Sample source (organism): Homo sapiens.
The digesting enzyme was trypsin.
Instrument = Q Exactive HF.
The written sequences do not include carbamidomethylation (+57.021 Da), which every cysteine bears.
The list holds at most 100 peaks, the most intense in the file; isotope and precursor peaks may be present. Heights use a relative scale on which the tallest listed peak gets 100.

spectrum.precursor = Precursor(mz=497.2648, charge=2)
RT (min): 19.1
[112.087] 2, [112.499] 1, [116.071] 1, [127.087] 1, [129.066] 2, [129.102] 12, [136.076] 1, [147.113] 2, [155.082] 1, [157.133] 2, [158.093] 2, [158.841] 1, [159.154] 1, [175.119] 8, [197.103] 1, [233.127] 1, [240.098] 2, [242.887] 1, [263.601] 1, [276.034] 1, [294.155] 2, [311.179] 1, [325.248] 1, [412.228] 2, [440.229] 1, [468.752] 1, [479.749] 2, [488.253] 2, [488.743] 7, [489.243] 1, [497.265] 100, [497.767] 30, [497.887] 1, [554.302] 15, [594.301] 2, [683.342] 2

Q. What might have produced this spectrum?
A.
1) GPREPGPAGR	near certain, 99%

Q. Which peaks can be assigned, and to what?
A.
p^2	497.265
p^2 isotope	497.767
y6	554.302
y1	175.119
p-NH3^2	488.743
y1-NH3	158.093
b3-NH3	294.155
y7	683.342
p-H2O^2	488.253
b6	594.301
a4	412.228
Imm-R-NH3	112.087
internal-AG	129.066
y9^2	468.752
b4	440.229
b2	155.082
p-NH3^2 isotope	489.243
a2	127.087
b3	311.179

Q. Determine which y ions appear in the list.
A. y1, y6, y7 and y9.

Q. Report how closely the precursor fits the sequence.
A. By calculation the m/z is 497.2649, which means an error of -0.1 ppm.

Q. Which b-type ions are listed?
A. b2, b3, b4 and b6.

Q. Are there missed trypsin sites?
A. After R3; 1 in total.